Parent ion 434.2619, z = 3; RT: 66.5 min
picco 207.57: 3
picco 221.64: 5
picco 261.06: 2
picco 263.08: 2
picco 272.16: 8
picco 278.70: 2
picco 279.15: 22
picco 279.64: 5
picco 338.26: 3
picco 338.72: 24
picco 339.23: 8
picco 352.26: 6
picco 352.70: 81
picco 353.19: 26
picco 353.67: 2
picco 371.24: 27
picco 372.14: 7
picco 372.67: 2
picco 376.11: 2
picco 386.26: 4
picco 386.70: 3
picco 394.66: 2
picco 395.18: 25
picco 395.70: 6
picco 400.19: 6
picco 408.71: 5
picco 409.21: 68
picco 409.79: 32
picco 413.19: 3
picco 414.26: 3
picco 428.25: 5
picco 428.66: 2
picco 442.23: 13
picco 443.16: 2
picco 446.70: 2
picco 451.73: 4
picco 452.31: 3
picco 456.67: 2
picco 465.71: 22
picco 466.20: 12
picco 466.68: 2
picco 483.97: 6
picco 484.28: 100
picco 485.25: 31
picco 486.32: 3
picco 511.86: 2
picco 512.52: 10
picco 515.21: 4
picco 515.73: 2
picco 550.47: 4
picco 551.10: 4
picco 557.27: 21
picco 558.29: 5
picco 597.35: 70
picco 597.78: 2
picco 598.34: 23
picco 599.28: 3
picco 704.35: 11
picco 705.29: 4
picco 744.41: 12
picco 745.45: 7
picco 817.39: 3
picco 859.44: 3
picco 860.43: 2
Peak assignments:
- 272.16: y2 +PR
- 371.24: y3 +V
- 484.28: y4 +L
- 597.35: y5 +L
- 744.41: y6 +F
- 372.67: y6^2
- 859.44: y7 +D
- 442.23: b1 +[TMTpro]-H
- 221.64: b1^2
- 557.27: b2 +D
- 279.15: b2^2
- 704.35: b3 +F
- 352.70: b3^2
- 817.39: b4 +L
- 409.21: b4^2
- 465.71: b5^2 +L
- 372.14: y3+i
- 443.16: b1+i
- 485.25: y4+i
- 558.29: b2+i
- 705.29: b3+i
- 745.45: y6+i
- 860.43: y7+i
Candidates, best first: {"[TMTpro]-HDFLLVPR": "99%"}
Mods: a TMTpro tag on the N-terminus
Theoretical neutral mass: 1299.7624 Da
Share of listed intensity explained: 66%
Bond coverage: 6 of 7
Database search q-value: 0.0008
Observed mass: 1299.764 Da
Order not fixed by the main ion series: P7-R8

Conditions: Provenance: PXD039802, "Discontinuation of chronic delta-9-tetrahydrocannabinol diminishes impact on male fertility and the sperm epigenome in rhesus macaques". Organism of origin: Macaca mulatta. Sample details: run type: fraction series; material: seminal fluid; mixed conditions: pre-THC, moderate THC, heavy THC and post-discontinuation samples plus pooled reference. Protein cleavage by trypsin. Spectra were acquired on Orbitrap Fusion. Expect fragment mass errors of up to 0.5 m/z.